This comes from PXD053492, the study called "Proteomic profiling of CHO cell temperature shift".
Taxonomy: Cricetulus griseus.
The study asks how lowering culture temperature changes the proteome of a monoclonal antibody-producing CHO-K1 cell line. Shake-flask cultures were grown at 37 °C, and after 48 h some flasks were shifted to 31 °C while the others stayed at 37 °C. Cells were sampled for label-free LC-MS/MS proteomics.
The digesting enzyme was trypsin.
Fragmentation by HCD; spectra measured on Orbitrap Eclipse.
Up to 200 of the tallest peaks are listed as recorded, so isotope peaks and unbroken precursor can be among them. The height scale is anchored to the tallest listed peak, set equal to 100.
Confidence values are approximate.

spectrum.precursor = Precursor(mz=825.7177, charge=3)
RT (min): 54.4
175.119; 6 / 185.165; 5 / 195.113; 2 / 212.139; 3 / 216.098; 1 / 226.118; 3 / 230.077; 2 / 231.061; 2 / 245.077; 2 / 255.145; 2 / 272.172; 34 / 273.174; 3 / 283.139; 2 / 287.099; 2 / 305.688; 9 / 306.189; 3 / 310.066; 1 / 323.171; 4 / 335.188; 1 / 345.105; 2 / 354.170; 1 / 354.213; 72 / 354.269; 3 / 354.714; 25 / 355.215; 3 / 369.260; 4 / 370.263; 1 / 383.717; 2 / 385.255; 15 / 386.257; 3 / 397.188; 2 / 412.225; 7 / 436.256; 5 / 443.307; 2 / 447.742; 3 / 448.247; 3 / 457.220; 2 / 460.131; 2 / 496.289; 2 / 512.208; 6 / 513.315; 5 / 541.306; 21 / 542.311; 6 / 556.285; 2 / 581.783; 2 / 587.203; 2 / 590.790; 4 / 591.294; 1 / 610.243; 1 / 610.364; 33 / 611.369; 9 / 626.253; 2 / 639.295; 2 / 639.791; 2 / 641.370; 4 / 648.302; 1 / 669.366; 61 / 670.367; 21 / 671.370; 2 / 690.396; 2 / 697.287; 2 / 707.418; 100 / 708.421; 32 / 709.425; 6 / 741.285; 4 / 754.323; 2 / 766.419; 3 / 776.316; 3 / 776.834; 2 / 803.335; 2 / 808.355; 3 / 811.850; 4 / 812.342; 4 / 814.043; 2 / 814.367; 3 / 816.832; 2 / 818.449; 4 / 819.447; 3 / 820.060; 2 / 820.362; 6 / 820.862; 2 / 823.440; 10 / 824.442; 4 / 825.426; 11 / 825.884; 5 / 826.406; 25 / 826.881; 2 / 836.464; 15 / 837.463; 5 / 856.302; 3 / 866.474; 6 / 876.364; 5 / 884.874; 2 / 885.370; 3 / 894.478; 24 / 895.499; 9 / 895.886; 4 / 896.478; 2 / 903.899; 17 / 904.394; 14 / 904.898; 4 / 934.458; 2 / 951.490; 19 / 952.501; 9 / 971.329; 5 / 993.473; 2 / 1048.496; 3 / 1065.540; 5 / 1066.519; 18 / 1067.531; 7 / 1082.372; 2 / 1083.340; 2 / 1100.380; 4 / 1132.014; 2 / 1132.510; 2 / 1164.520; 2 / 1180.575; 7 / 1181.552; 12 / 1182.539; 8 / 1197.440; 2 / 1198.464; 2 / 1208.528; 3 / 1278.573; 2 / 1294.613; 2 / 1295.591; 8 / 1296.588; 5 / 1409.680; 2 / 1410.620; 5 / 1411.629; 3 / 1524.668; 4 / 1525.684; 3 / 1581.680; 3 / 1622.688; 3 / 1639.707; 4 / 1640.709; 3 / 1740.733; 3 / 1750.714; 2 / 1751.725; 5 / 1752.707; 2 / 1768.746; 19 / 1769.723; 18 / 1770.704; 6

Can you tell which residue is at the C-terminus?
Arginine (R)

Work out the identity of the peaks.
y1 +R 175.12, y2 +P 272.17, y3 +L 385.26, y4 +Q 513.32, y5 +P 610.36, y5^2+ 305.69, y6 +P 707.42, y6^2+ 354.21, y7 +E 836.46, y9 +DD 1066.52, y10 +D 1181.55, y11 +N 1295.59, y11^2+ 648.30, y12 +D 1410.62, y14 +GN 1581.68, y17^2+ +PGA 903.90, y21^2+ 1132.01, b3 +IVR 369.26, b5 +GD 541.31, b6 +Q 669.37, b6^2+ 335.19, b7 +P 766.42, b7^2+ 383.72, b8 +G 823.44, b8^2+ 412.23, b9 +A 894.48, b9^2+ 447.74, b10 +G 951.49, b11 +N 1065.54, b12 +D 1180.58, b12^2+ 590.79, b13 +N 1294.61, b15 +DD 1524.67, b16 +D 1639.71, b16^2+ 820.36, b17 +E 1768.75, b17^2+ 884.87, y2-NH3 255.15, y4-NH3 496.29, y6-NH3 690.40, y7-H2O 818.45, y9-H2O 1048.50, y10-NH3 1164.52, y11-NH3 1278.57, y12-NH3^2+ 697.29, b10-NH3 934.46, b12-H2O^2+ 581.78, b13-NH3^2+ 639.30, b15-NH3^2+ 754.32, b16-NH3 1622.69, b16-NH3^2+ 811.85, b17-H2O 1750.71, b17-NH3 1751.73, b17-NH3^2+ 876.36, a2 185.17, a6 641.37, a17 1740.73, precursor-NH3^3+ 820.06, PP internal 195.11, QP internal 226.12, ND internal 230.08, DD internal 231.06, DE internal 245.08, QPG internal 283.14, GND internal 287.10, PPQ internal 323.17, DND internal 345.11, PPQL internal 436.26, DNDD internal 460.13, PGAGND internal 512.21, y2 isotope 273.17, y5^2+ isotope 306.19, y6^2+ isotope 354.71, y6^2+ 2nd isotope 355.22, b3 isotope 370.26, y3 isotope 386.26, b9^2+ isotope 448.25, b5 isotope 542.31, b12^2+ isotope 591.29, y5 isotope 611.37, b13-NH3^2+ isotope 639.79, b6 isotope 670.37, b6 2nd isotope 671.37, y6 isotope 708.42, y6 2nd isotope 709.43, y7-H2O isotope 819.45, b16^2+ isotope 820.86, b8 isotope 824.44, y7 isotope 837.46, b17^2+ isotope 885.37, y17^2+ isotope 904.39, y17^2+ 2nd isotope 904.90, b10 isotope 952.50, y9 isotope 1067.53, y21^2+ isotope 1132.51, y11 isotope 1296.59, y12 isotope 1411.63, b15 isotope 1525.68, b16 isotope 1640.71

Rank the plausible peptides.
IVRGDQPGAGNDNDDDEPPQLPR
Estimated probability: 99%

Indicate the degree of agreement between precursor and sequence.
Since the calculated m/z is 825.7213, the error works out to -4.4 ppm.